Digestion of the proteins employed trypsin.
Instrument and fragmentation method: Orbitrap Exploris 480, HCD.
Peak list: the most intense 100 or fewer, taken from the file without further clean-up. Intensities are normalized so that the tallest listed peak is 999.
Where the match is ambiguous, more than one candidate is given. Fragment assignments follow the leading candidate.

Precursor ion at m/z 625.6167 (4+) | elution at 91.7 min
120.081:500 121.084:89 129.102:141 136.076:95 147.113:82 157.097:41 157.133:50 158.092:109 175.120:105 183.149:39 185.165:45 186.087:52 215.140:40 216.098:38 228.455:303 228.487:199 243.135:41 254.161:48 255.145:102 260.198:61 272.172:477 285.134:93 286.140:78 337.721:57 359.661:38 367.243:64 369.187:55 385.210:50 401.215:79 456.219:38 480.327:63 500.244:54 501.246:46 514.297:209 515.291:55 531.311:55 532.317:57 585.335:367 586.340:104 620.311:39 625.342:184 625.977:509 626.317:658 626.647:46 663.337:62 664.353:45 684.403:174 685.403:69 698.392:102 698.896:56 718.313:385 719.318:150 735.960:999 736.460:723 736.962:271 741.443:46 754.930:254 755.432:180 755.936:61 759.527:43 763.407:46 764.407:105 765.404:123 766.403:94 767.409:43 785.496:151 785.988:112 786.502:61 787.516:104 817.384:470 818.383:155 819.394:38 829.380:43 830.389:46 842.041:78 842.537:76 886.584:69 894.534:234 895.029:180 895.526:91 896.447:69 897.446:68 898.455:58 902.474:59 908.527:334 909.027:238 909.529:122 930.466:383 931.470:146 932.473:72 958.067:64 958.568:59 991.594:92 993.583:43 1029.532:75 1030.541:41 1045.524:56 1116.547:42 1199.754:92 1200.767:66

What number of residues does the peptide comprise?
Peptide length = 22 residues.

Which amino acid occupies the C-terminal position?
R, arginine.

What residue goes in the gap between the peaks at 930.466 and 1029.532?
The gap equals 99.066 and corresponds to valine (V), which has a residue mass of 99.068.

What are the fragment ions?
175.120 -> y1, 272.172 -> y2, 401.215 -> y3, 514.297 -> y4, 585.335 -> y5, 684.403 -> y6, 894.534 -> y8, 991.594 -> y9, 735.960 -> y13 2+, 785.496 -> y14 2+, 842.041 -> y15 2+, 254.161 -> b2, 369.187 -> b3, 456.219 -> b4, 718.313 -> b6, 359.661 -> b6 2+, 817.384 -> b7, 930.466 -> b8, 1029.532 -> b9, 698.392 -> b12 2+, 754.930 -> b13 2+, 908.527 -> b16 2+, 958.067 -> b17 2+, 993.583 -> b18 2+, 158.092 -> y1-NH3, 255.145 -> y2-NH3, 902.474 -> a8, 215.140 -> internal-LE-CO, 243.135 -> internal-LE, 367.243 -> internal-PLR, 480.327 -> internal-PLRL, 120.081 -> imm(F), 121.084 -> imm(F) isotope, 586.340 -> y5 isotope, 685.403 -> y6 isotope, 698.896 -> b12 2+ isotope, 719.318 -> b6 isotope, 736.460 -> y13 2+ isotope, 736.962 -> y13 2+ 2nd isotope, 755.432 -> b13 2+ isotope, 755.936 -> b13 2+ 2nd isotope, 818.383 -> b7 isotope, 842.537 -> y15 2+ isotope, 909.027 -> b16 2+ isotope, 909.529 -> b16 2+ 2nd isotope, 931.470 -> b8 isotope, 932.473 -> b8 2nd isotope, 958.568 -> b17 2+ isotope, 1030.541 -> b9 isotope

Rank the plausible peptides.
#1 RPDSFDVLVPLRLPPLVALEPR (firm)

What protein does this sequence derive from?
Inositol 1,4,5-trisphosphate receptor-interacting protein-like 2 (ITPRIPL2, Q3MIP1), residues 170 to 191.

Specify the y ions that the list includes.
y1, y2, y3, y4, y5, y6, y8, y9, y13, y14 and y15.

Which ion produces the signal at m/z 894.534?
Ion: y8. m/z: 894.534. Corresponds to the last 8 residues (PLVALEPR), charge 1+.